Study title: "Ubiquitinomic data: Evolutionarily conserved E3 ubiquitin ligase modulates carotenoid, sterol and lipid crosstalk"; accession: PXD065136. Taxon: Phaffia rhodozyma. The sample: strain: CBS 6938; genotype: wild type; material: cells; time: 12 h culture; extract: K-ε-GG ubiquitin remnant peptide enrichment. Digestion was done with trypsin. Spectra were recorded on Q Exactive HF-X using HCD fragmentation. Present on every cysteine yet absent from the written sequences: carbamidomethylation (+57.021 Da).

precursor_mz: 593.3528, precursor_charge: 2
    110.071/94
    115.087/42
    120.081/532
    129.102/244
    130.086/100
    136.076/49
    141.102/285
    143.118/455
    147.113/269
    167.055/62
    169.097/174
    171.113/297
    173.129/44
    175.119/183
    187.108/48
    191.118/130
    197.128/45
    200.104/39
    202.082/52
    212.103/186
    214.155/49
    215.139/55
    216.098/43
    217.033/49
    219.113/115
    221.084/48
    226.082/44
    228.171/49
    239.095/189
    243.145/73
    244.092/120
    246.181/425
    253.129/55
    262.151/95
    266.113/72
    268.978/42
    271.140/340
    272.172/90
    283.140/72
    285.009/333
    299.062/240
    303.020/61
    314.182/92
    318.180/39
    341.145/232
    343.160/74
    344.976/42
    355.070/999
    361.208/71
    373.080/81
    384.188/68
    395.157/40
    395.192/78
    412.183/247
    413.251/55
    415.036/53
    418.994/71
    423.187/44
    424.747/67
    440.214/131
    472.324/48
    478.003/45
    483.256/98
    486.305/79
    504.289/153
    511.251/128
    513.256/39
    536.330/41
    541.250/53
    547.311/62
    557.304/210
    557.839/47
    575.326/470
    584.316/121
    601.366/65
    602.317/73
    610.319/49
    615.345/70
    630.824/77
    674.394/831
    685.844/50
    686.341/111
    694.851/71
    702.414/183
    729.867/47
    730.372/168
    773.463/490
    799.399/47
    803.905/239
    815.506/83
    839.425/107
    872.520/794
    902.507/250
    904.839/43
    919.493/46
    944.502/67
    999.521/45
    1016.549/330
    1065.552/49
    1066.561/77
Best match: AK[GG]GLTELAIR
Certainty: high, 90%
PTMs: a diglycine remnant of ubiquitin on K2; Elemental formula: C51H92N16O16; Calculated monoisotopic mass: 1184.6877 Da; Matched intensity: 10%; Cleavages seen: 6 of 9; Protein's organism: Phaffia rhodozyma
Ion assignments: y1 = 175.119, b2 = 314.182, y4 = 472.324, y5 = 601.366, y6 = 702.414, y7 = 815.506, y8 = 872.520